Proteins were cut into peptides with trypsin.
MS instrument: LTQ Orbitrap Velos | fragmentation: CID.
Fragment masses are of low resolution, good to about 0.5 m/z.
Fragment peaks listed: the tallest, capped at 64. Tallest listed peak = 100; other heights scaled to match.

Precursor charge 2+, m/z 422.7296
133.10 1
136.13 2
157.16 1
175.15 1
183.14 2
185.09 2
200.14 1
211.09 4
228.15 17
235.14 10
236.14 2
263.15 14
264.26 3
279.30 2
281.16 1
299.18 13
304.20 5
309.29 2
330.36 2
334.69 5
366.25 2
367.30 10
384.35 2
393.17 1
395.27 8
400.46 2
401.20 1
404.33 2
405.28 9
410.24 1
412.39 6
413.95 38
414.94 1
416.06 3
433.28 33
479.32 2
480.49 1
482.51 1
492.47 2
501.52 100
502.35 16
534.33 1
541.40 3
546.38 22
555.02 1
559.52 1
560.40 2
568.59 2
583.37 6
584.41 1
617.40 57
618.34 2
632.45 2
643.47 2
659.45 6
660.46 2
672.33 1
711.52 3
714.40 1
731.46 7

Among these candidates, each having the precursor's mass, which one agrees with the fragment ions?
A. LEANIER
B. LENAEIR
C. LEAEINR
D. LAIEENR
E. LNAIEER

E; LNAIEER.

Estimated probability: 0.98
Peak assignments: 211.09 -> b2-17; 228.15 -> b2; 299.18 -> b3; 304.20 -> y2; 366.25 -> y6^2; 384.35 -> a4; 395.27 -> b4-17; 412.39 -> b4; 413.95 -> prec-18^2; 433.28 -> y3; 541.40 -> b5; 546.38 -> y4; 617.40 -> y5; 618.34 -> y5 M+1; 731.46 -> y6